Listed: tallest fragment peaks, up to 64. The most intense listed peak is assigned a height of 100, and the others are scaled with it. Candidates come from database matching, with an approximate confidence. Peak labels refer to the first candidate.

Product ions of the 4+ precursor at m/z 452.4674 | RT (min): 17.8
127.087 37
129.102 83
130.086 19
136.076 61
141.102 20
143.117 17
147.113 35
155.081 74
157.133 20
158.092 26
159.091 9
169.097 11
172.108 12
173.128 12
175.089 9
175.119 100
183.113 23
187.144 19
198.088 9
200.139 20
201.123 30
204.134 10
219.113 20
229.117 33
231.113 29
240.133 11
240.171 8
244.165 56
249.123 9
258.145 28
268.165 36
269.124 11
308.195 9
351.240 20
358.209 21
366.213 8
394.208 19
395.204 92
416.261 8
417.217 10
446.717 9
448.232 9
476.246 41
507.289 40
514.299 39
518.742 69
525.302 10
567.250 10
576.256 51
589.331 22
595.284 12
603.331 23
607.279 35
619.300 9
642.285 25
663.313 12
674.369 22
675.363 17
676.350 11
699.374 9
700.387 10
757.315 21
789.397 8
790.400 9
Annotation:
Y immonium	136.076
y1-NH3+	158.092
b3-H2O++	169.097
y1+	175.119
b2-H2O+	240.133
b2+	258.145
int PGI	268.165
b4-H2O+	394.208
y3+	395.204
y7++	446.717
b5-H2O+	507.289
y9++	518.742
b5+	525.302
y10-H2O++	567.250
y10++	576.256
y5+	607.279
Best match: EKPGIMDGSERPDYGR - 99%
Molecular formula: C75H119N23O27S
Calculated mass: 1805.8366 Da
Precursor mass error: +2.1 ppm
Explained intensity: 38%
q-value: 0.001
Neutral mass: 1805.840 Da

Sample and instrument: Sample conditions: organism: bioreactor microbial community (Methylocystis, Pseudoxanthomonas, Meiothermus); treatment: methane with selenate as electron acceptor. Protease used: trypsin. Instrument used: Q Exactive Plus. Fragmentation used: HCD.